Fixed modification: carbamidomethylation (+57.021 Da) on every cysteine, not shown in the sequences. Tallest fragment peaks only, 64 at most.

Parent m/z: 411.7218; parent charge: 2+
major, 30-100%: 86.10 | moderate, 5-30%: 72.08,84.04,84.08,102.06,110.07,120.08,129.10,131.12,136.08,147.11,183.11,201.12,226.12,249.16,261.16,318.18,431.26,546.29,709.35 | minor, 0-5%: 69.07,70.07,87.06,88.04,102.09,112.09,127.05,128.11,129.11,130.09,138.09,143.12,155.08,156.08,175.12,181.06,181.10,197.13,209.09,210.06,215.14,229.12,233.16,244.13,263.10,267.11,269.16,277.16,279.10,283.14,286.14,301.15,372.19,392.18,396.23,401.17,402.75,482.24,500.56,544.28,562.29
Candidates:
1) IYDIGNK	0.99
Chemical formula: C37H59N9O12
Calculated monoisotopic mass: 821.4283 Da
Backbone bonds with an ion: 6 of 6
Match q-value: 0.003
Protein's organism: Caenorhabditis elegans
Observed mass: 821.429 Da
Peptide ends: one end was not made by the enzyme
Assigned peaks:
Imm-K-NH3 84.08
Imm-L/I 86.10
Imm-N 87.06
Imm-D 88.04
y(1)-H2O 129.10
y(1)-NH3 130.09
Imm-Y 136.08
y(1) 147.11
int(DI-CO) 201.12
int(DI) 229.12
y(2)-NH3 244.13
a(2) 249.16
y(2) 261.16
b(2) 277.16
int(YD) 279.10
int(DIG) 286.14
y(3)-NH3 301.15
y(3) 318.18
b(3) 392.18
y(4) 431.26
b(5)-H2O 544.28
y(5) 546.29
b(5) 562.29
y(6) 709.35

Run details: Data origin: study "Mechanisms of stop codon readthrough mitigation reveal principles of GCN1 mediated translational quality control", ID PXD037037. Organisms in this study: Caenorhabditis elegans and Homo sapiens. The digesting enzyme was trypsin. Instrument: Q Exactive HF (fragmentation by HCD).